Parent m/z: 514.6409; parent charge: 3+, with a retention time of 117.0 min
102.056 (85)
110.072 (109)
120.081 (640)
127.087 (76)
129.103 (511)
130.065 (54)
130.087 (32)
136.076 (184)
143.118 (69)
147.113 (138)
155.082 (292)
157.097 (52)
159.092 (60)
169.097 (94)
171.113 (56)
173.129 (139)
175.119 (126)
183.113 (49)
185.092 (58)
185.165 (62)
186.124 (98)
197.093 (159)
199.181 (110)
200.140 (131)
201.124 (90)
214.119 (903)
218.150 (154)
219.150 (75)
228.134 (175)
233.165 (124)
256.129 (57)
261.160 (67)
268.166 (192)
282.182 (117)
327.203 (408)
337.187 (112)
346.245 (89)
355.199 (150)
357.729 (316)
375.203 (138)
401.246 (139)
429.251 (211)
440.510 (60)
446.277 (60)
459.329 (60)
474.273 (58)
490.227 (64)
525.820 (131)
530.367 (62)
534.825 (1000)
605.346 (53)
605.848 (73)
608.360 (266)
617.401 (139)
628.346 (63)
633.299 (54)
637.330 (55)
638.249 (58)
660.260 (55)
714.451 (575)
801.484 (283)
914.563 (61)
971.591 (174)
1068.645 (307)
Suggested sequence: VNLFPGLSPSALKAK 99%
Molecular formula: C72H120N18O19
Monoisotopic mass: 1540.8977 Da
Intensity explained: 81%
Protein match: 182 kDa tankyrase-1-binding protein (TNKS1BP1, Q9C0C2)
Residues: 1645-1659
Residues the ladder does not order: V1-N2
Assigned peaks:
| m/z | ion |
|---|---|
| 147.113 | y(1) +K |
| 218.150 | y(2) +A |
| 346.245 | y(3) +K |
| 459.329 | y(4) +L |
| 530.367 | y(5) +A |
| 617.401 | y(6) +S |
| 714.451 | y(7) +P |
| 357.729 | y(7)(2+) |
| 801.484 | y(8) +S |
| 401.246 | y(8)(2+) |
| 914.563 | y(9) +L |
| 971.591 | y(10) +G |
| 1068.645 | y(11) +P |
| 534.825 | y(11)(2+) |
| 608.360 | y(12)(2+) +F |
| 214.119 | b(2) +VN |
| 327.203 | b(3) +L |
| 474.273 | b(4) +F |
| 628.346 | b(6) +PG |
| 129.103 | y(1)-18 |
| 130.087 | y(1)-17 |
| 200.140 | y(2)-18 |
| 201.124 | y(2)-17 |
| 525.820 | y(11)-18(2+) |
| 197.093 | b(2)-17 |
| 186.124 | a(2) |
| 446.277 | a(4) |
| 127.087 | internal PG-28 |
| 143.118 | internal GL-28 |
| 155.082 | internal PG |
| 157.097 | internal SP-28 |
| 171.113 | internal GL |
| 185.092 | internal SP |
| 228.134 | internal NL |
| 233.165 | internal LF-28 |
| 256.129 | internal PSA |
| 261.160 | internal LF |
| 268.166 | internal PGL |
| 355.199 | internal PGLS |
| 375.203 | internal NLF |
| 120.081 | immonium F |

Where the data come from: Organism(s): Homo sapiens. Sample details: strain: K562; material: cytoplasmic fraction; extract: total protein; method: nanoLC-MS/MS Q Exactive Plus, data-dependent. Digestion protease: trypsin. Dissociation method: HCD.